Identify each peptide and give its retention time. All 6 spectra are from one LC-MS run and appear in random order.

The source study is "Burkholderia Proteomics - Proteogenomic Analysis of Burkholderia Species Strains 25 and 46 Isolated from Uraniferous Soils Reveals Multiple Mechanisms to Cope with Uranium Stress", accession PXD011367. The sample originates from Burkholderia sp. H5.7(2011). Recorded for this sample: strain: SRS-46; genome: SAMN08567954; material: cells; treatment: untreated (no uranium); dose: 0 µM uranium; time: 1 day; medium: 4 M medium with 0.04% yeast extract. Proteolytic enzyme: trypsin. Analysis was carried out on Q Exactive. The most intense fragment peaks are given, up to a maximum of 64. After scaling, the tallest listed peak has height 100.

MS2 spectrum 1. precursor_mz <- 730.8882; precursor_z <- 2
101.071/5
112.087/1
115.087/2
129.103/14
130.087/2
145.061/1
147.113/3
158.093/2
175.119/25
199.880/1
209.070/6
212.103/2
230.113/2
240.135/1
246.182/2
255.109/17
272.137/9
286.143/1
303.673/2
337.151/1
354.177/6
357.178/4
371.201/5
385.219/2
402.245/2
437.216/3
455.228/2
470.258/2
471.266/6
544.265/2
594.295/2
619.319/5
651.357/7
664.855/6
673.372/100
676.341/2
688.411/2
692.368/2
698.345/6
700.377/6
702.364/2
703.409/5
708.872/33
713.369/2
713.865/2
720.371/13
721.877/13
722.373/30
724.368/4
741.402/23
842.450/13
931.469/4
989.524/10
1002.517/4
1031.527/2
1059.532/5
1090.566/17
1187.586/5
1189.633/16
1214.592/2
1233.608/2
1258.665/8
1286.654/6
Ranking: {"DRVTFTPNQQVR": 0.99}
Fragment ions: 101.071 immonium Q | 112.087 immonium R-NH3 | 158.093 y1-NH3 | 175.119 y1 | 212.103 PN internal | 255.109 b2-NH3 | 272.137 b2 | 354.177 b3-NH3 | 371.201 b3 | 385.219 y3-NH3 | 402.245 y3 | 455.228 b4-NH3 | 594.295 b10(2+) | 619.319 b5 | 664.855 y11-NH3(2+) | 673.372 y11(2+) | 702.364 b6-H2O | 720.371 b6 | 721.877 p-H2O(2+) | 722.373 p-NH3(2+) | 724.368 y6-NH3 | 741.402 y6 | 842.450 y7 | 931.469 b8 | 989.524 y8 | 1031.527 a9 | 1059.532 b9 | 1090.566 y9 | 1187.586 b10 | 1189.633 y10 | 1258.665 a11 | 1286.654 b11
Retention time: 27.0 min

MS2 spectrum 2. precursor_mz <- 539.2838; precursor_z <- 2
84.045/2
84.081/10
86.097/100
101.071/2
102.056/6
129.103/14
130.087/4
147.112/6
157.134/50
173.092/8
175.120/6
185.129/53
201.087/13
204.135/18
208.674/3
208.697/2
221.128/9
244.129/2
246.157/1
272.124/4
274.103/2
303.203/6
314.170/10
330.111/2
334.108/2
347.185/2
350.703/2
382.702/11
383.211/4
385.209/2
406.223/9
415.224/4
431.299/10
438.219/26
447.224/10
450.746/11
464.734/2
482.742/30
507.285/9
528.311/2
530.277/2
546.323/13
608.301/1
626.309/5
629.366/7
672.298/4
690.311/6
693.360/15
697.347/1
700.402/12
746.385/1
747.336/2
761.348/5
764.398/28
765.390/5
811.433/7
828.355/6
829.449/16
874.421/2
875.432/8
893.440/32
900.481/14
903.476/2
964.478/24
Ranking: {"IAEAM[+15.9949]DKVGK": 0.99}
Fragment ions: 84.045 immonium E-H2O | 84.081 immonium K-NH3 | 86.097 immonium L/I | 102.056 immonium E | 129.103 y1-H2O | 130.087 y1-NH3 | 147.112 y1 | 157.134 a2 | 173.092 AE-CO internal | 185.129 b2 | 201.087 AE internal | 204.135 y2 | 244.129 DK internal | 272.124 AEA internal | 303.203 y3 | 314.170 b3 | 334.108 AM[+15.9949]D internal | 347.185 y6(2+) | 350.703 y7-CH4SO(2+) | 382.702 y7(2+) | 385.209 b4 | 415.224 y8-CH4SO(2+) | 431.299 y4 | 438.219 y8-H2O(2+) | 447.224 y8(2+) | 450.746 y9-CH4SO(2+) | 482.742 y9(2+) | 507.285 p-CH4SO(2+) | 528.311 y5-H2O | 530.277 p-H2O(2+) | 546.323 y5 | 629.366 y6-CH4SO | 693.360 y6 | 700.402 y7-CH4SO | 746.385 y7-H2O | 764.398 y7 | 875.432 y8-H2O | 893.440 y8 | 900.481 y9-CH4SO | 964.478 y9
Retention time: 17.4 min

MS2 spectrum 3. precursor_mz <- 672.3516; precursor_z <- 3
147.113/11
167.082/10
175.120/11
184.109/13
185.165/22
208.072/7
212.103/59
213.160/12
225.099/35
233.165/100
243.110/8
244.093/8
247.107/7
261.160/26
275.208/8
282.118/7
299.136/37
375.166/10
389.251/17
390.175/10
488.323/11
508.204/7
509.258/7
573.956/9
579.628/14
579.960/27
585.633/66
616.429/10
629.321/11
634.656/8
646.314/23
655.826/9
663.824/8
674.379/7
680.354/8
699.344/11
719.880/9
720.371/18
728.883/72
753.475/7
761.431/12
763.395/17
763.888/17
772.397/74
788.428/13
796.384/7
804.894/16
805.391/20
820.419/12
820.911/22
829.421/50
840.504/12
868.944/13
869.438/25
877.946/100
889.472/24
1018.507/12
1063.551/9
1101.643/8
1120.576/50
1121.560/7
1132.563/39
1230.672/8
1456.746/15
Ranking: {"IFPNSPEENFSHKVNKK": 0.99}
Fragment ions: 147.113 y1 | 184.109 PN-CO internal | 212.103 PN internal | 233.165 a2 | 244.093 EN internal | 261.160 b2 | 275.208 y2 | 299.136 PNS internal | 389.251 y3 | 488.323 y4 | 585.633 y15(3+) | 634.656 y16(3+) | 680.354 y11(2+) | 719.880 y12-H2O(2+) | 720.371 y12-NH3(2+) | 728.883 y12(2+) | 753.475 y6 | 763.395 y13-H2O(2+) | 763.888 y13-NH3(2+) | 772.397 y13(2+) | 804.894 b14-H2O(2+) | 805.391 b14-NH3(2+) | 820.419 y14-H2O(2+) | 820.911 y14-NH3(2+) | 829.421 y14(2+) | 840.504 y7 | 868.944 y15-H2O(2+) | 869.438 y15-NH3(2+) | 877.946 y15(2+) | 1230.672 y10 | 1456.746 y12
Another precursor seems to contribute: SHGSTNPYNLVR (2+, m/z 672.84): 175.120 y1 | 225.099 b2 | 282.118 b3 | 761.431 y6 | 1063.551 y9 | 1120.576 y10
Retention time: 27.7 min

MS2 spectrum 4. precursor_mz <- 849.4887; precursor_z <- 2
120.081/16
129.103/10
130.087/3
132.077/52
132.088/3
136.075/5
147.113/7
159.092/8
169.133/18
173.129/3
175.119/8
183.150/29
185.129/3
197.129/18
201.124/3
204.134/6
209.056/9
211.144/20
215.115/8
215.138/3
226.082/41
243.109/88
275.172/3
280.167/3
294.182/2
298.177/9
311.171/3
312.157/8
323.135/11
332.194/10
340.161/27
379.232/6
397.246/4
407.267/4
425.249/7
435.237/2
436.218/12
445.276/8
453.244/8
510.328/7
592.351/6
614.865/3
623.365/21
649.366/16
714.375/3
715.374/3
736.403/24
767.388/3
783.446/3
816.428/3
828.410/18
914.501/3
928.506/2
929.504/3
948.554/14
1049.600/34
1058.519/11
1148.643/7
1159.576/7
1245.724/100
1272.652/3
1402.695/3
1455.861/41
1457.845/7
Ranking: {"NQPLPVTVLSGFLGAGK": 0.99}
Fragment ions: 120.081 immonium F | 129.103 y1-H2O | 130.087 y1-NH3 | 147.113 y1 | 169.133 PV-CO internal | 173.129 VT-CO internal | 183.150 PL-CO internal | 197.129 PV internal | 201.124 VT internal | 204.134 y2 | 211.144 PL internal | 215.115 a2 | 226.082 b2-NH3 | 243.109 b2 | 275.172 y3 | 280.167 PVT-H2O internal | 298.177 PVT internal | 323.135 b3-NH3 | 332.194 y4 | 340.161 b3 | 397.246 PVTV internal | 407.267 PLPV internal | 425.249 y9(2+) | 435.237 b4-H2O | 436.218 b4-NH3 | 445.276 y5 | 453.244 b4 | 510.328 PVTVL internal | 592.351 y6 | 623.365 y13(2+) | 649.366 b6 | 736.403 y8 | 948.554 y10 | 1049.600 b10 | 1245.724 y13 | 1455.861 y15
Retention time: 54.2 min

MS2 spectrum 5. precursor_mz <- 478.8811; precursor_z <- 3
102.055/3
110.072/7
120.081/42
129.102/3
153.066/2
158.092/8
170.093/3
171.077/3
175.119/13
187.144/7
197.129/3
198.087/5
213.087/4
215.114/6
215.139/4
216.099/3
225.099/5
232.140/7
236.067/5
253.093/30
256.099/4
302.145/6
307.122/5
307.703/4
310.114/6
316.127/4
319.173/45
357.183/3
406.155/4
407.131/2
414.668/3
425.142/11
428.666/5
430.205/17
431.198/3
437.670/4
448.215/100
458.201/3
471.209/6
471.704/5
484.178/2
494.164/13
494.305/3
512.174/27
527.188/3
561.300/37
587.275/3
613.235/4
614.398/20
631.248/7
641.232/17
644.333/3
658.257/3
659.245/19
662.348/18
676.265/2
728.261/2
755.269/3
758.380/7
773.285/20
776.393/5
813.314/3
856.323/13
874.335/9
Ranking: {"DHGDSFNTLESGR": 0.99}
Fragment ions: 102.055 immonium E | 110.072 immonium H | 120.081 immonium F | 158.092 y1-NH3 | 175.119 y1 | 187.144 TL-CO internal | 197.129 TL-H2O internal | 215.114 y2-NH3 | 215.139 TL internal | 216.099 y4-NH3(2+) | 225.099 a2 | 232.140 y2 | 253.093 b2 | 302.145 y3-NH3 | 310.114 b3 | 319.173 y3 | 407.131 b4-H2O | 425.142 b4 | 428.666 b8-H2O(2+) | 430.205 y4-H2O | 437.670 b8(2+) | 448.215 y4 | 484.178 a5 | 494.164 b5-H2O | 512.174 b5 | 561.300 y5 | 631.248 a6 | 641.232 b6-H2O | 644.333 y6-H2O | 659.245 b6 | 662.348 y6 | 755.269 b7-H2O | 758.380 y7-H2O | 773.285 b7 | 776.393 y7 | 856.323 b8-H2O | 874.335 b8
Retention time: 27.9 min

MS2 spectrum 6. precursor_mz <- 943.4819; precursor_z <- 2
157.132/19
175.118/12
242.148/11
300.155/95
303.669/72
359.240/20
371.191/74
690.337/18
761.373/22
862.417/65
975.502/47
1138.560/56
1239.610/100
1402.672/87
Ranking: {"AIDALYTYLTATDDALR": 0.99}
Fragment ions: 157.132 a2 | 175.118 y1 | 300.155 b3 | 359.240 y3 | 371.191 b4 | 690.337 y6 | 761.373 y7 | 862.417 y8 | 975.502 y9 | 1138.560 y10 | 1239.610 y11 | 1402.672 y12
Retention time: 54.2 min